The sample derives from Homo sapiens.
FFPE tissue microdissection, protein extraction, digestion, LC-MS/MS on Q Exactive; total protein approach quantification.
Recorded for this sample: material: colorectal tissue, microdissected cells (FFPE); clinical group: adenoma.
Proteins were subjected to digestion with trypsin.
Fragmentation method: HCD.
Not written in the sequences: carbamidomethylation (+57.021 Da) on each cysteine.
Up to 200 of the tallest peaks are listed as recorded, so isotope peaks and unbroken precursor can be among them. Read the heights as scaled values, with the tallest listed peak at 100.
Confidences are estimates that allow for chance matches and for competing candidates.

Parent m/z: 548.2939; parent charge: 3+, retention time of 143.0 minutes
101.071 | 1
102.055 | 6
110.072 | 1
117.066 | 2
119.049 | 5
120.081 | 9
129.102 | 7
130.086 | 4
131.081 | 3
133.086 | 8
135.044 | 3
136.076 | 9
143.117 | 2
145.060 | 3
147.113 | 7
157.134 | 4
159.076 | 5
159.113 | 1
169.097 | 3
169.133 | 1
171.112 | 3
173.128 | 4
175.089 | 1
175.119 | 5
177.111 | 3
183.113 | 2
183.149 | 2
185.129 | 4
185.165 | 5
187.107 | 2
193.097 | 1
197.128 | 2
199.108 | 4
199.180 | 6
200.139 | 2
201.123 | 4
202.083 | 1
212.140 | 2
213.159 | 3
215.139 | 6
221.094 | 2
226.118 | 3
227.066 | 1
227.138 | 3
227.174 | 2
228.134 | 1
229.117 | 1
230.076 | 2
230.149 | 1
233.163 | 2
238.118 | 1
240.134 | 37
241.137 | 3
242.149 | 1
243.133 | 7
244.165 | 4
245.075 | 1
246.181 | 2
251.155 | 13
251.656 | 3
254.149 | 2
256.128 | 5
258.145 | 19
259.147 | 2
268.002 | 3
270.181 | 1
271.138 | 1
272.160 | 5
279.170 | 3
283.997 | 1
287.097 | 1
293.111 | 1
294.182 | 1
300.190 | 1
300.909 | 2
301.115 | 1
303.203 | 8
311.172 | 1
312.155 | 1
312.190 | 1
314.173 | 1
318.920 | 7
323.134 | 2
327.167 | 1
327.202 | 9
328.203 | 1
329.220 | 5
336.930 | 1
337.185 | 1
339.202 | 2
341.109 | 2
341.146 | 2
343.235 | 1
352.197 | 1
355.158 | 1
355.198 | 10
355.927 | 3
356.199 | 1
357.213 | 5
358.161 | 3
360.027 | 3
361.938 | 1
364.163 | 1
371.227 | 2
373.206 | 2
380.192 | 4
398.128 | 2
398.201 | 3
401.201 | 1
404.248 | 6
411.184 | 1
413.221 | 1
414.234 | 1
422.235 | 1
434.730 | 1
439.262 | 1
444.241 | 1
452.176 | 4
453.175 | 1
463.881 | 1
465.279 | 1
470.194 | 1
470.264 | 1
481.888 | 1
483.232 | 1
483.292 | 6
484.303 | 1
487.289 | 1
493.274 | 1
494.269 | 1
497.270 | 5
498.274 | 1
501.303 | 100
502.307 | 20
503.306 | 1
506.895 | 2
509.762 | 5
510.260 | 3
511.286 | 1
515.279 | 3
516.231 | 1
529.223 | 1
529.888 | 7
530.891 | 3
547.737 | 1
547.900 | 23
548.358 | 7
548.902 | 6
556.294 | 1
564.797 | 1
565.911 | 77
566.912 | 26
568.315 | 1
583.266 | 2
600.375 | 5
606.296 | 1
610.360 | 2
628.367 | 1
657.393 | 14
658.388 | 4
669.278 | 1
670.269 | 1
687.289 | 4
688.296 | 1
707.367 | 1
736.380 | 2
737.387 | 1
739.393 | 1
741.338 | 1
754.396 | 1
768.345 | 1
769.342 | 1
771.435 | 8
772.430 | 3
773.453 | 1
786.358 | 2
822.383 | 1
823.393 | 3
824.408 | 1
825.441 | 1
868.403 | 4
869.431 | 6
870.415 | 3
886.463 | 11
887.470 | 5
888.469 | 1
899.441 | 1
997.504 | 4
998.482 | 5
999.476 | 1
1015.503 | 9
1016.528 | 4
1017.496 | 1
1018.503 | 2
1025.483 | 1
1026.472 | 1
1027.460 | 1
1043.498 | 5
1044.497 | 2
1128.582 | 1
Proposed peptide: GSLVSALEDNGVPTGVK
Estimated probability: 0.99
Molecular formula: C70H119N19O26
Theoretical neutral mass: 1641.8574 Da
Matched intensity: 55%
Backbone bonds with an ion: 15 of 16
From protein: Pleckstrin-2 (PLEK2, Q9NYT0)
Measured neutral mass: 1641.860 Da
Residues whose order the peaks leave open: G1-S2
Fragment matches: {"147.113": "y1+", "246.181": "y2+", "303.203": "y3+", "404.248": "y4+", "501.303": "y5+", "251.155": "y5++", "600.375": "y6+", "657.393": "y7+", "771.435": "y8+", "886.463": "y9+", "1015.503": "y10+", "1128.582": "y11+", "564.797": "y11++", "145.060": "b2+", "258.145": "b3+", "357.213": "b4+", "444.241": "b5+", "515.279": "b6+", "628.367": "b7+", "1043.498": "b11+", "129.102": "y1-H2O+", "130.086": "y1-NH3+", "483.292": "y5-H2O+", "242.149": "y5-H2O++", "869.431": "y9-NH3+", "434.730": "y9-H2O++", "998.482": "y10-NH3+", "240.134": "b3-H2O+", "339.202": "b4-H2O+", "497.270": "b6-H2O+", "610.360": "b7-H2O+", "739.393": "b8-H2O+", "1025.483": "b11-H2O+", "1026.472": "b11-NH3+", "117.066": "a2+", "230.149": "a3+", "329.220": "a4+", "487.289": "a6+", "131.081": "internal SA-CO", "157.134": "internal AL-CO", "159.076": "internal SA", "159.113": "internal VS-CO", "169.097": "internal VS-H2O", "169.133": "internal VP-CO", "171.112": "internal PT-CO", "173.128": "internal SL-CO", "183.113": "internal SL-H2O", "185.129": "internal AL", "185.165": "internal LV-CO", "187.107": "internal VS", "197.128": "internal VP", "199.108": "internal PT", "201.123": "internal SL", "202.083": "internal DN-CO", "213.159": "internal LV", "215.139": "internal LE-CO", "227.066": "internal ED-H2O", "230.076": "internal DN", "238.118": "internal PTG-H2O", "243.133": "internal LE", "245.075": "internal ED", "254.149": "internal GVP", "256.128": "internal PTG", "271.138": "internal NGV", "272.160": "internal SAL", "287.097": "internal DNG", "300.190": "internal SLV", "314.173": "internal ALE", "355.198": "internal GVPT", "358.161": "internal LED", "371.227": "internal LVSA", "401.201": "internal SALE", "102.055": "immonium E", "241.137": "b3-H2O+ M+1", "251.656": "y5++ M+1", "259.147": "b3+ M+1", "356.199": "internal GVPT M+1", "498.274": "b6-H2O+ M+1", "502.307": "y5+ M+1", "503.306": "y5+ M+2", "887.470": "y9+ M+1", "888.469": "y9+ M+2", "1044.497": "b11+ M+1"}